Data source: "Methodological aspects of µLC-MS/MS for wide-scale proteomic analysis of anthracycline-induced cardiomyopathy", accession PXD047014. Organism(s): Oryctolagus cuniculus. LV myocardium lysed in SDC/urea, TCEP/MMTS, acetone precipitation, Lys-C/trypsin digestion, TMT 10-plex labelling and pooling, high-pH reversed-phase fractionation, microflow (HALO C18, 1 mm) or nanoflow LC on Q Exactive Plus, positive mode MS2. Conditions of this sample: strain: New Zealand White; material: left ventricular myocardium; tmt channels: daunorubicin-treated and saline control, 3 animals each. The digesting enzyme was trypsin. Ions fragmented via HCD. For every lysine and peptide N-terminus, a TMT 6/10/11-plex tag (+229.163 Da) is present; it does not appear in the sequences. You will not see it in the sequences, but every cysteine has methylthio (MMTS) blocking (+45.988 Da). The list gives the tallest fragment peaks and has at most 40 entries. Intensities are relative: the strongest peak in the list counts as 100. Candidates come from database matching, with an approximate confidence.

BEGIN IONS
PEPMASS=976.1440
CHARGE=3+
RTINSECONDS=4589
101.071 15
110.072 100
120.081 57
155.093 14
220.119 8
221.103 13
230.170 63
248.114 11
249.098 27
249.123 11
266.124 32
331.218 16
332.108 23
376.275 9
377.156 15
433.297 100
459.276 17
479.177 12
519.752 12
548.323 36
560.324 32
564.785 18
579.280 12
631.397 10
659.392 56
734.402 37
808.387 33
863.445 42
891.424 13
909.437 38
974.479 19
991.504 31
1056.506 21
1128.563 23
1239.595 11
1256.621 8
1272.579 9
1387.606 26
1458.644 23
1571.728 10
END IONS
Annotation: immonium Q (101.071), immonium H (110.072), immonium F (120.081), whole tag (230.170), internal TF (249.123), internal QH (266.124), b1+ (331.218), internal TDD (332.108), y1+ (376.275), y2+ (433.297), b2+ (459.276), internal FTDD (479.177), y3+ (548.323), b3+ (560.324), y7++ (564.785), a4+ (631.397), b4+ (659.392), y4+ (734.402), b5+ (808.387), y5+ (863.445), b6-H2O+ (891.424), b6+ (909.437), y6-NH3+ (974.479), y6+ (991.504), b7+ (1056.506), y7+ (1128.563), y8-NH3+ (1239.595), y8+ (1256.621), b9+ (1272.579), b10+ (1387.606), b11+ (1458.644), b12+ (1571.728)
Peptide: TQTVCTFTDDALVQHQEWDGK [99%]
Theoretical neutral mass: 2925.4043 Da
Precursor error: +2.0 ppm
Share of listed intensity explained: 89%
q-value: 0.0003
From protein: Fatty acid binding protein 5 (FABP5, G1SZ91)
Species: Oryctolagus cuniculus
Observed mass: 2925.410 Da